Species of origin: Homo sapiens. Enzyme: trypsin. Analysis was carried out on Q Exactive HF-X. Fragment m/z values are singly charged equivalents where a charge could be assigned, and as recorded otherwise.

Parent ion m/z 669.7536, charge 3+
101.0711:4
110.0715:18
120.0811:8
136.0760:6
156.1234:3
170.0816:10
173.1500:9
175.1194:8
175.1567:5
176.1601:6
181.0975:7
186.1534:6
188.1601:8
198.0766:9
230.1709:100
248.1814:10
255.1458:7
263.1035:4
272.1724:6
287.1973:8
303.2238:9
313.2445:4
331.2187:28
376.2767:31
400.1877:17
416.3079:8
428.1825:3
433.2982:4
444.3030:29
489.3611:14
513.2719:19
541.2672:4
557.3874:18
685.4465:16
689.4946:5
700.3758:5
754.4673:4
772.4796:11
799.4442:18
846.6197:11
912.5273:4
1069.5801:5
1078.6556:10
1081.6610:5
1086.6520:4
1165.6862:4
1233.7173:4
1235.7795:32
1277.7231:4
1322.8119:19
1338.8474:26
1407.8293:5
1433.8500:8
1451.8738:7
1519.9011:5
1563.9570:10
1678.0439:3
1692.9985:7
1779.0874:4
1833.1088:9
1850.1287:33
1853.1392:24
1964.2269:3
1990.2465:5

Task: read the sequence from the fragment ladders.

Precursor neutral mass is 2006.239 Da (m/z 669.7536, charge state 3+).

The y ladder begins at 19.018 (water plus a proton) and is read from the C-terminus:
y1 376.2767: +357.2589 = K(+229.16)
y2 489.3611: +113.0844 = L/I
y3 846.6197: +357.2586 = K(+229.16)
y 1235.7795: +389.1598 = unidentified residues
y 1322.8119: +87.0324 = S
y 1563.9570: +241.1451 = a gap that may be L/I + Q (this step gives no order)
Gap from the last y ion to MH+: 443.29 = a gap that may be L/I + T, after taking off the terminal +229.16 (this step gives no order)

b series, N-terminal end first, starting from the mass of a proton (1.007):
b1 331.2187: +330.2114 = T with the terminal +229.16
b2 444.3030: +113.0843 = L/I
b3 557.3874: +113.0844 = L/I
b4 685.4465: +128.0591 = Q
b5 772.4796: +87.0331 = S

Together the steps give [+229.1629]-TLLQS<gap 389.1598>K[+229.1629]LK[+229.1629], with each open stretch written as its mass. L = Leu or Ile.

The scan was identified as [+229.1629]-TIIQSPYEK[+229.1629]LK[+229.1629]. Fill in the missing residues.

389.1598 Da is PYE, whose residues add up to 389.159.
The whole peptide comes to 2006.238 Da, against 2006.239 measured.

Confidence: 99%
Assigned peaks: {"101.07": "imm Q", "136.08": "imm Y", "230.17": "cleaved tag", "303.22": "a1+", "331.22": "b1+", "376.28": "y1+", "416.31": "a2+", "444.30": "b2+", "489.36": "y2+", "557.39": "b3+", "685.45": "b4+", "754.47": "b5-H2O+", "772.48": "b5+", "846.62": "y3+", "1235.78": "y6+", "1322.81": "y7+", "1433.85": "y8-NH3+", "1563.96": "y9+"}